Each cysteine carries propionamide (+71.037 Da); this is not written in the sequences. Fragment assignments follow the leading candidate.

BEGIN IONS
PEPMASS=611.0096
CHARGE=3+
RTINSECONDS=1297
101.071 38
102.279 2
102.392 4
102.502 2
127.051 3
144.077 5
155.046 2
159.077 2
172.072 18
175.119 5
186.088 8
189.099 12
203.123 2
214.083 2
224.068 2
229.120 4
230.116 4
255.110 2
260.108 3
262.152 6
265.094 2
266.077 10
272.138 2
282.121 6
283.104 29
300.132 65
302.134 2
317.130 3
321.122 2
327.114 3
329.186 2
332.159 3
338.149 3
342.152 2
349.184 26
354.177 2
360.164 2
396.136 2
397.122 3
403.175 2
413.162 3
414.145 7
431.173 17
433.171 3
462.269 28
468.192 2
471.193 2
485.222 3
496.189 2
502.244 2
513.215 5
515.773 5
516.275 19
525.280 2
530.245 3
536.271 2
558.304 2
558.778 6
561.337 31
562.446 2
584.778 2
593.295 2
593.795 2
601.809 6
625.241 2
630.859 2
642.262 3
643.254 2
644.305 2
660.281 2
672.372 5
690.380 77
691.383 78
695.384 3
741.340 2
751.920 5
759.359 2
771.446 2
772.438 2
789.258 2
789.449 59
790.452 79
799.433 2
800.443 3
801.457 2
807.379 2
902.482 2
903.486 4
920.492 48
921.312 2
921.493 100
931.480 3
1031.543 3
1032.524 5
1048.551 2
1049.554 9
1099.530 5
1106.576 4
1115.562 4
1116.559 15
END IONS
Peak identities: 159.077: b2; 175.119: y1; 230.116: b3; 329.186: b4; 516.275: y9^2; 558.304: y10-17^2; 630.859: y11^2; 695.384: y12^2; 751.920: y13^2; 800.443: b8; 801.457: y14^2; 1031.543: y9; 1115.562: b11-17
Candidate: TGAVIEKTFNAGEKIPR
Conf.: probable
Molecular formula: C81H135N23O25 | Monoisotopic mass: 1829.9999 Da | Share of listed intensity explained: 6% | Cleavages seen: 7 of 16 | Order not fixed by the main ion series: T1-G2, K7-T8, F9-P16
Apparently also in the isolation window: NGQMVEVISSR, charge 2, m/z 610.31; its peaks: 172.072: b2; 262.152: y2; 300.132: b3; 349.184: y3; 431.173: b4; 462.269: y4; 561.337: y5; 690.380: y6; 789.449: y7; 920.492: y8; 1048.551: y9

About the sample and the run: The material is from Desulfofundulus sp. TPOSR. Conditions of this sample: strain: TPOSR (DSM 110707); genome: GCF_011393055.1; material: cells; treatment: lactate (20 mM) as electron donor; time: mid-exponential phase. Protease: trypsin. How were the spectra acquired? On Orbitrap Exploris 480, using HCD.